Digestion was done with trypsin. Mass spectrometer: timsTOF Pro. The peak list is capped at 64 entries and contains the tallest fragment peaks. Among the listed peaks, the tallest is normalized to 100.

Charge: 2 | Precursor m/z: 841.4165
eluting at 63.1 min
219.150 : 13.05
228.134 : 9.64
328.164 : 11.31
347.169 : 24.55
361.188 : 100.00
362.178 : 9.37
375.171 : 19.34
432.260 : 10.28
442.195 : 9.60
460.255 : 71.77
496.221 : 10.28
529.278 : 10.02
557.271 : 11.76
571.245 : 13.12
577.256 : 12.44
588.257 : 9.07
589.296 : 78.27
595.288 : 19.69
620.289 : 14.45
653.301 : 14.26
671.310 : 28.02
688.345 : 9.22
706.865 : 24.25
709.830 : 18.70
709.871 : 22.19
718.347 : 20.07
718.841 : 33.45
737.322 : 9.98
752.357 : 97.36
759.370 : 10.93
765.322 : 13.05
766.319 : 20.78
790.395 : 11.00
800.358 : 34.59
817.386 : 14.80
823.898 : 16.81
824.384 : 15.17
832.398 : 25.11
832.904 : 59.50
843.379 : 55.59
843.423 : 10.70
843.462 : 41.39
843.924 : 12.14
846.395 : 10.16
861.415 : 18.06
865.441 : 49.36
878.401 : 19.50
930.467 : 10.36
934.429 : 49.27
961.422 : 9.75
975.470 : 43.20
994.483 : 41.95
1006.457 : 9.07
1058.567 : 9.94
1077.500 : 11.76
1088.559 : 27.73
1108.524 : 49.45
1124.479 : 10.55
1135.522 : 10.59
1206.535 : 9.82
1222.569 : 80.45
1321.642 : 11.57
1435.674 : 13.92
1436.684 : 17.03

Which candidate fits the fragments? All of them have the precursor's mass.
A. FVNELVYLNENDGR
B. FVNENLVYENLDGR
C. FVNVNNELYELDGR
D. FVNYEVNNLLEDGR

It is C, FVNVNNELYELDGR.

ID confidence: 99%
Assignments:
m/z 219.150: a2
m/z 328.164: internal NVN
m/z 347.169: y3
m/z 361.188: b3
m/z 432.260: a4
m/z 460.255: b4
m/z 557.271: b5-NH3
m/z 589.296: y5
m/z 671.310: b6-NH3
m/z 688.345: b6
m/z 709.830: y12-NH3²⁺
m/z 718.347: y12²⁺
m/z 752.357: y6
m/z 759.370: y13-NH3²⁺
m/z 800.358: b7-NH3
m/z 817.386: b7
m/z 832.398: precursor-H2O²⁺
m/z 832.904: precursor-NH3²⁺
m/z 865.441: y7
m/z 930.467: b8
m/z 994.483: y8
m/z 1108.524: y9
m/z 1222.569: b10
m/z 1321.642: y11
m/z 1435.674: y12
m/z 1436.684: y12 13C